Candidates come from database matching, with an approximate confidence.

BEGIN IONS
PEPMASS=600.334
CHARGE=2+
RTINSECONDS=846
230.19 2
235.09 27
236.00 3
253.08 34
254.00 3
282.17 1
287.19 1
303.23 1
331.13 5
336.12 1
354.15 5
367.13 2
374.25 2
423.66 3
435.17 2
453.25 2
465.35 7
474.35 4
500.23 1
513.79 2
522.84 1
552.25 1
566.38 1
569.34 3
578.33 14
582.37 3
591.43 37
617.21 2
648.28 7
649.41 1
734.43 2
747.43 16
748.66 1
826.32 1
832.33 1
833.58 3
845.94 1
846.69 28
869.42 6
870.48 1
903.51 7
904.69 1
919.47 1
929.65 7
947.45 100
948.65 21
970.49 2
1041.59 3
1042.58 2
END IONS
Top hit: [TMT6plex]-TPGYVVTPH (prob. 0.99)
Backbone bonds with an ion: 5 of 8
Taxon: Homo sapiens
Measured neutral mass: 1198.653 Da
Termini: one end was not made by the enzyme
Order taken from the database: P2-Y4, P8-H9
Annotation:
253.08  y2
354.15  y3
453.25  y4
869.42  y8
331.13  b1
648.28  b4
747.43  b5
947.45  b7
235.09  y2-H2O
591.43  p-H2O++
649.41  b4 isotope
870.48  y8 isotope
948.65  b7 isotope

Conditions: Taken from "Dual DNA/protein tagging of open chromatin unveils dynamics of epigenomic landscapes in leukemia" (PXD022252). The sample material stems from Homo sapiens. The protease here was trypsin. The fragmentation method was CID, and the measurements were made on LTQ Orbitrap. Fragments were measured at unit resolution, so match them within 0.5 m/z.